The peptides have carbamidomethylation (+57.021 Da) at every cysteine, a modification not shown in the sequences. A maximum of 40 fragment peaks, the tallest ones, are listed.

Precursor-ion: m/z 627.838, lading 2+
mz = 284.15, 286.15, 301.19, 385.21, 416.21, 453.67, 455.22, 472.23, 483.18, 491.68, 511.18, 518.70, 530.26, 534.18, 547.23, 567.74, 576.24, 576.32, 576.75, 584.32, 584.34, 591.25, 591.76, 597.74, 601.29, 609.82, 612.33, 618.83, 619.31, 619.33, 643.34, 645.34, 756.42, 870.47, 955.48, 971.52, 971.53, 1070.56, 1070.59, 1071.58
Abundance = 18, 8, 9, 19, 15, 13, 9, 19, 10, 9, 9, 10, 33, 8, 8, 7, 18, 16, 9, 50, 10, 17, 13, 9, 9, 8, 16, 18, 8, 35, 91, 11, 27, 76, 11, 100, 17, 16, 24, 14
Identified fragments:
971.52  y9
643.34  y6
870.47  y8
584.32  y11++
619.33  p-NH3++
530.26  y5
756.42  y7
1070.59  y10
385.21  b4
618.83  p-H2O++
612.33  b6
416.21  y4
584.34  a6
301.19  y3
Putative peptide: SPVTNIINDGPK (99%)
Calculated monoisotopic mass: 1253.6616 Da
Matched intensity: 63%
Cleavages seen: 9 of 11
Organism: Candidatus Lokiarchaeum
Order not fixed by the main ion series: G10-K12

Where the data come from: Sample organism: Candidatus Lokiarchaeum ossiferum. The sample: material: formaldehyde-crosslinked cell lysate; treatment: anti-Lokiactin antibody pull-down; extract: immunoprecipitation, on-bead digest. The protease here was trypsin. Analysis was carried out on timsTOF HT.